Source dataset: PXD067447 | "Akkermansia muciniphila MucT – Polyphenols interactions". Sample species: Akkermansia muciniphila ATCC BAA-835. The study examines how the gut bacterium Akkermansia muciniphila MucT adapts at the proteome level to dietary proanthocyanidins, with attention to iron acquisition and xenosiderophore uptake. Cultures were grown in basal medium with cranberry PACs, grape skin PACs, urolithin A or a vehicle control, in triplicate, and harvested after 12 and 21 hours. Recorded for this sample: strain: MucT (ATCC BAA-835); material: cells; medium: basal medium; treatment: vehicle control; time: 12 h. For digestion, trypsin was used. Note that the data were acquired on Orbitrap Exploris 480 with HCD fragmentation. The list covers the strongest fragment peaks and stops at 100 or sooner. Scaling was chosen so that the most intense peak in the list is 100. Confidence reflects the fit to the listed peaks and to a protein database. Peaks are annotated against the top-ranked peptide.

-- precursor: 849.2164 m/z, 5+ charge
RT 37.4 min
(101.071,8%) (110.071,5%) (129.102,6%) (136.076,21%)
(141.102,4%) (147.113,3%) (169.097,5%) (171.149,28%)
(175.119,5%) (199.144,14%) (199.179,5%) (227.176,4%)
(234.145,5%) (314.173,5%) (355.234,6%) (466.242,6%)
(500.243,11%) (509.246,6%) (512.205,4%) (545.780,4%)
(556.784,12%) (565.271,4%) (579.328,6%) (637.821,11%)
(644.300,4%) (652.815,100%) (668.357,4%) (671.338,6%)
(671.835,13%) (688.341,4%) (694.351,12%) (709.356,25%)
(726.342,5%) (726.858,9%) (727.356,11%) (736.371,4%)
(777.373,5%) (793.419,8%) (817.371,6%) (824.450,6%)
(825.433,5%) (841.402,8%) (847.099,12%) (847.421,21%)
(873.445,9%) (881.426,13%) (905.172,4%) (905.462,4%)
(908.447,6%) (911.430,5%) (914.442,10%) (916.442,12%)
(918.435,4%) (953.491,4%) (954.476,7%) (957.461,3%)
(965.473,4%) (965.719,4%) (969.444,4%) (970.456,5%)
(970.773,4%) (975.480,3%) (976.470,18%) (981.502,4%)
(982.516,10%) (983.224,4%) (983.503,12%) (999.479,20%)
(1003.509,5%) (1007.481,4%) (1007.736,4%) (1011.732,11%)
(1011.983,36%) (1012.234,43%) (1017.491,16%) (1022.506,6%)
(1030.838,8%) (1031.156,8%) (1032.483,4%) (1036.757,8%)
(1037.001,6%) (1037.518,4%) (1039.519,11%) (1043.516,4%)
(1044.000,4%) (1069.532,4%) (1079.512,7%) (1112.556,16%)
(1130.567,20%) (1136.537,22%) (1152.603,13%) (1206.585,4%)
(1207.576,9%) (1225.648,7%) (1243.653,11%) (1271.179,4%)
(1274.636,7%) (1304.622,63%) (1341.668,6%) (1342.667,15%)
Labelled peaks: 101.071: Imm-Q | 110.071: Imm-H | 129.102: y1-18 | 136.076: Imm-Y | 147.113: y1 | 171.149: a2 | 199.144: b2 | 234.145: y2 | 314.173: b3 | 545.780: y10^2+ | 637.821: y12^2+ | 668.357: y6 | 688.341: y13^2+ | 824.450: y8 | 847.099: y24^3+ | 881.426: y25^3+ | 914.442: y26^3+ | 953.491: y9 | 957.461: b17^2+ | 976.470: y28^3+ | 1022.506: b28^3+ | 1030.838: y29^3+ | 1039.519: b9 | 1043.516: y20^2+ | 1136.537: y21^2+ | 1152.603: b10 | 1274.636: y12
Best candidate: VVDALQHFELYGEVCPLGWHKGDAAMTPSHEGVASYLSK (confidence 0.99)
Chemical formula: C191H285N49O57S2
Calculated mass: 4241.0350 Da
Precursor error: +2.5 ppm
Matched intensity: 25%
Bond coverage: 20 of 38
Protein's organism: Akkermansia muciniphila
Measured neutral mass: 4241.046 Da